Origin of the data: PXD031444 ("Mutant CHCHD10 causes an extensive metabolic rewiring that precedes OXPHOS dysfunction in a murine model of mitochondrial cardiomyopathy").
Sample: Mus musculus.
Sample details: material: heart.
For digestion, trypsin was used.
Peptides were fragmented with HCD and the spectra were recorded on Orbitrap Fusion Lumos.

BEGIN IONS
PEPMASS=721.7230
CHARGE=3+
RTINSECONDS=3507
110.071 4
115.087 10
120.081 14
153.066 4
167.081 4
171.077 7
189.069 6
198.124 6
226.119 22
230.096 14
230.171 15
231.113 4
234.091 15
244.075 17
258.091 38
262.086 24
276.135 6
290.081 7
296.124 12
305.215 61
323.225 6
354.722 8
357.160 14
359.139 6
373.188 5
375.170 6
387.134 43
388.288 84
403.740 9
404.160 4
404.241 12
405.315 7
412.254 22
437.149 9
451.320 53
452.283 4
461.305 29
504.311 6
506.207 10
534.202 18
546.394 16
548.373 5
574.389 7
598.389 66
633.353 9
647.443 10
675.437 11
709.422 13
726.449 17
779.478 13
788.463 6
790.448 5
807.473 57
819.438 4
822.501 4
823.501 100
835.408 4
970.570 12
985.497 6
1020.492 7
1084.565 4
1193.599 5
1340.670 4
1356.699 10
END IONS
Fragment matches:
y4: 823.501
y2: 598.389
intact tag: 305.215
b4: 807.473
y1: 451.320
internal PC[Carbamidomethyl]E: 387.134
internal PC[Carbamidomethyl]: 258.091
b2: 262.086
internal PQ: 226.119
y4²⁺: 412.254
internal PC[Carbamidomethyl]EF: 534.202
y3: 726.449
b2-H2O: 244.075
internal LK[TMTpro]: 546.394
a2: 234.091
imm(F): 120.081
internal PC[Carbamidomethyl]-CO: 230.096
b3-H2O: 357.160
a4: 779.478
y3-NH3: 709.422
b4²⁺: 404.241
y5: 970.570
internal TLK[TMTpro]: 647.443
y8: 1356.699
internal C[Carbamidomethyl]EF: 437.149
y4-NH3²⁺: 403.740
internal C[Carbamidomethyl]E: 290.081
internal PQ-CO: 198.124
b3: 375.170
internal QF: 276.135
b7: 1193.599
internal FPQ: 373.188
b4-NH3: 790.448
b8: 1340.670
internal K[TMTpro]PC[Carbamidomethyl]E: 819.438
Candidate sequences:
#1 C[Carbamidomethyl]TLK[TMTpro]PC[Carbamidomethyl]EFPQFK[TMTpro] (confidence 0.99)
Chemical formula: C86[13C]14H157N19[15N]4O25S2
Error: -1.9 ppm
Matched intensity: 72%
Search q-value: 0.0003
Measured neutral mass: 2162.147 Da
Order taken from the database: C1-T2, P5-E7